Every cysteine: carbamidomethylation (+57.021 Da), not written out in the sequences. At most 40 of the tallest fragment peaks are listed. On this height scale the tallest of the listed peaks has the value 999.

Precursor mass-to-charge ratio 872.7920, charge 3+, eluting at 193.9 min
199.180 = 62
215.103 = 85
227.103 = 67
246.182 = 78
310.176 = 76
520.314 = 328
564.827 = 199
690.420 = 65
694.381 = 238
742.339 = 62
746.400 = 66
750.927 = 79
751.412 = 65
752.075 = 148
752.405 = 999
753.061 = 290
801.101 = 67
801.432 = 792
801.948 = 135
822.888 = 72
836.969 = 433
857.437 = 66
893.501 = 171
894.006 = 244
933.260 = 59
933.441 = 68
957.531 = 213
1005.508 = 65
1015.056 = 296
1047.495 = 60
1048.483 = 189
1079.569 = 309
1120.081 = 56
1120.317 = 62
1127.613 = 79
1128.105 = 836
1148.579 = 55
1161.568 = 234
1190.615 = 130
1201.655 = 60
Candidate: VDFPQ[+0.9840]DQLATLTGRIQEAGTEVVK - very likely
Elemental formula: C114H186N30O40 | Precursor mass error: +3.8 ppm | Intensity explained: 64% | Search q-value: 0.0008 | Source protein: Malate dehydrogenase, mitochondrial (Mdh2, P08249) | Location: 216-239 | Protein's organism: Mus musculus | Observed mass: 2615.354 Da
Interpreted peaks:
199.180 = 62 "unassigned"
215.103 = 85 "b2"
227.103 = 67 "internal PQ[+0.9840]"
246.182 = 78 "y2"
310.176 = 76 "unassigned"
520.314 = 328 "unassigned"
564.827 = 199 "unassigned"
690.420 = 65 "unassigned"
694.381 = 238 "y13(2+)"
742.339 = 62 "unassigned"
746.400 = 66 "unassigned"
750.927 = 79 "y14(2+)"
751.412 = 65 "unassigned"
752.075 = 148 "unassigned"
752.405 = 999 "y21(3+)"
753.061 = 290 "unassigned"
801.101 = 67 "unassigned"
801.432 = 792 "y15(2+)"
801.948 = 135 "unassigned"
822.888 = 72 "unassigned"
836.969 = 433 "y16(2+)"
857.437 = 66 "unassigned"
893.501 = 171 "y17(2+)"
894.006 = 244 "y17(2+)+i"
933.260 = 59 "unassigned"
933.441 = 68 "unassigned"
957.531 = 213 "y18(2+)"
1005.508 = 65 "unassigned"
1015.056 = 296 "y19(2+)"
1047.495 = 60 "unassigned"
1048.483 = 189 "unassigned"
1079.569 = 309 "y20(2+)"
1120.081 = 56 "unassigned"
1120.317 = 62 "unassigned"
1127.613 = 79 "unassigned"
1128.105 = 836 "y21(2+)"
1148.579 = 55 "unassigned"
1161.568 = 234 "unassigned"
1190.615 = 130 "unassigned"
1201.655 = 60 "y22(2+)"

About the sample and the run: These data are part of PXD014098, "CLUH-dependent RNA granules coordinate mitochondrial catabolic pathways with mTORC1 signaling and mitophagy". Sample origin: Mus musculus. The sample: material: primary hepatocytes; genotype: liver-specific Cluh knockout. The digesting enzyme was trypsin. Instrument: Q Exactive (fragmentation by HCD).